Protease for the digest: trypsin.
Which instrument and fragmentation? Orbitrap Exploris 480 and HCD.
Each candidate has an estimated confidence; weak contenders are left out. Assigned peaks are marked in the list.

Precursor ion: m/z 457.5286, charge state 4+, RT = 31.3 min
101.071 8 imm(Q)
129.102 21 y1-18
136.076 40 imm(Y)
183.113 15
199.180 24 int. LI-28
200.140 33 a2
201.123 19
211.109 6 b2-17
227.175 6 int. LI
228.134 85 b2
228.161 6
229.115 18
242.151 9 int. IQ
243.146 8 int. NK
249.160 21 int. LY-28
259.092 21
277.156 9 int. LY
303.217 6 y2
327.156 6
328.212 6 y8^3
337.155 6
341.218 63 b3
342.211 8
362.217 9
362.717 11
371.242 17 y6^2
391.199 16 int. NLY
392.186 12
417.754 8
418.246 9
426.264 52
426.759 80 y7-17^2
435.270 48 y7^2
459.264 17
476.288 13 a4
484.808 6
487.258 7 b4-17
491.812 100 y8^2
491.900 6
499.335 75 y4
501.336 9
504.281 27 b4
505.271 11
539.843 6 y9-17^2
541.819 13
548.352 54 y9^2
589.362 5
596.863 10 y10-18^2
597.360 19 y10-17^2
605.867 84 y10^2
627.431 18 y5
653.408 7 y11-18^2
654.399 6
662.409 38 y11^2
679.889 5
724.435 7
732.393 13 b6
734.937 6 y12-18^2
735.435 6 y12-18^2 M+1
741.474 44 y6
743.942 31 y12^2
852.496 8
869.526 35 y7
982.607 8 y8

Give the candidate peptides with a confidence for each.
INLYLDLIQNKPVRK (prob. 0.99)

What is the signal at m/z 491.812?
The annotation at m/z 491.812 is y8^2, which stands for the last 8 residues (IQNKPVRK), charge 2+.

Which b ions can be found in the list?
b2, b3, b4 and b6.

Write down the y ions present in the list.
y2, y4, y5, y6, y7, y8, y9, y10, y11 and y12.

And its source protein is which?
Acetyl-coenzyme A carboxylase carboxyl transferase subunit beta (accD, F0RB84, Cellulophaga lytica), residues 272 to 286.